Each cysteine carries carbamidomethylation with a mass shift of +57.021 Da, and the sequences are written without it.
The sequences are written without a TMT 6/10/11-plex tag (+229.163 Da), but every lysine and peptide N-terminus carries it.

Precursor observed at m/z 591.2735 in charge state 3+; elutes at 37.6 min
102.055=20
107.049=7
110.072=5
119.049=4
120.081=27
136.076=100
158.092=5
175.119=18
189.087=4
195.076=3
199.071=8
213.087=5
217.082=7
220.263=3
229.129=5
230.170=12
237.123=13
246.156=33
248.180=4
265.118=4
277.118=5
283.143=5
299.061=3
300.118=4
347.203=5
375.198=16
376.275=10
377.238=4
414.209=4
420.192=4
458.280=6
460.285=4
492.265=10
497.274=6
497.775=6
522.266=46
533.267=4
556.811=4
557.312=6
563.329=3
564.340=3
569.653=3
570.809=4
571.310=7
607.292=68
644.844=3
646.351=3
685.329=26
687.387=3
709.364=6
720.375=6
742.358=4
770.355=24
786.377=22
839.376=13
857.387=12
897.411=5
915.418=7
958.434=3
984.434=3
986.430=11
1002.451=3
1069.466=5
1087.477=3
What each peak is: [(175.119, "y1"), (246.156, "y2"), (375.198, "y3"), (522.266, "y4"), (685.329, "y5"), (786.377, "y6"), (915.418, "y7"), (1002.451, "y8"), (377.238, "b1"), (492.265, "b2"), (607.292, "b3"), (770.355, "b4"), (857.387, "b5"), (986.430, "b6"), (1087.477, "b7"), (158.092, "y1-NH3"), (229.129, "y2-NH3"), (897.411, "y7-H2O"), (984.434, "y8-H2O"), (839.376, "b5-H2O"), (1069.466, "b7-H2O"), (742.358, "a4"), (958.434, "a6"), (189.087, "internal-SE-CO"), (199.071, "internal-SE-H2O"), (217.082, "internal-SE"), (237.123, "internal-TY-CO"), (265.118, "internal-TY"), (277.118, "internal-FE"), (102.055, "immonium E"), (120.081, "immonium F"), (136.076, "immonium Y"), (230.170, "cleaved tag")]
Best match: FDDYSETYFEAR
ID confidence: almost certain
Mods: only the fixed ones | Formula: C78[13C]4H111N16[15N]O27 | Theoretical neutral mass: 1770.7940 Da | Precursor mass error: +2.6 ppm | Residues the ladder does not order: none

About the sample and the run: Source organism: Oceanidesulfovibrio marinus. Conditions of this sample: run type: fraction series; strain: CS1; material: cells. Enzyme used for proteolysis: trypsin. The spectra come from Q Exactive Plus, and fragmentation was by HCD.